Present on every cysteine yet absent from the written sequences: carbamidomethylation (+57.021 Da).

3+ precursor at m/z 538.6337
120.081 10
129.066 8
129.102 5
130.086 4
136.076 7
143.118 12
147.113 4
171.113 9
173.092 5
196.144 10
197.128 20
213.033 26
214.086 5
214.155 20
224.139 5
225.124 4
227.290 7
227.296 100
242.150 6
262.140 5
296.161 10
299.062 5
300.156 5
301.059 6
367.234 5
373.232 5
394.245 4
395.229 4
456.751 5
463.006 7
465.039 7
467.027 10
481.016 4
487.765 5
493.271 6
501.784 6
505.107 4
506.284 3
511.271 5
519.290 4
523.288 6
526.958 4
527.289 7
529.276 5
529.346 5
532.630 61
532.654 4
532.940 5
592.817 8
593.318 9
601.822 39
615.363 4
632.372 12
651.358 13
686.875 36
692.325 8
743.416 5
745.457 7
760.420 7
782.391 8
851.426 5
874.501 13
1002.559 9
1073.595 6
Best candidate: QIAVEAQEILRTDK (firm)
Mods: none; Formula: C69H120N20O24; Calculated mass: 1612.8784 Da; Precursor mass error: +0.5 ppm; Share of listed intensity explained: 53%; Backbone bonds with an ion: 12 of 13; Taxon: Homo sapiens; Measured neutral mass: 1612.879 Da; Residues whose order the peaks leave open: R11-T12
Annotated peaks: {"532.630": "precursor-H2O(3+)", "601.822": "y10(2+)", "686.875": "y12(2+)", "214.155": "a2", "651.358": "y11(2+)", "874.501": "y7", "632.372": "y5", "143.118": "internal AV-CO", "296.161": "b3-NH3", "1002.559": "y8", "593.318": "y10-H2O(2+) isotope", "171.113": "internal AV", "592.817": "y10-H2O(2+)", "745.457": "y6", "523.288": "b5-H2O", "493.271": "y8-NH3(2+)", "242.150": "b2", "1073.595": "y9", "501.784": "y8(2+)", "173.092": "y3-H2O(2+)", "743.416": "y13(2+)", "851.426": "b8-H2O", "300.156": "internal AVE", "224.139": "b2-H2O", "373.232": "y6(2+)", "262.140": "y2", "129.102": "y1-H2O", "130.086": "y1-NH3", "395.229": "b4-NH3", "394.245": "b4-H2O", "147.113": "y1", "519.290": "y4", "225.124": "b2-NH3"}

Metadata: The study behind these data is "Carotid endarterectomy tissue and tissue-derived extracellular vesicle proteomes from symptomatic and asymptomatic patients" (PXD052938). The material is from Homo sapiens. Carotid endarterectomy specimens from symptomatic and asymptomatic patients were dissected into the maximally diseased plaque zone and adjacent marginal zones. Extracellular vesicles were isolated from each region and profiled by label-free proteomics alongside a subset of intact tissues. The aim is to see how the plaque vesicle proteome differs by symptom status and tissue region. The proteins underwent trypsin digestion. How were the spectra acquired? On Orbitrap Exploris 480, using HCD.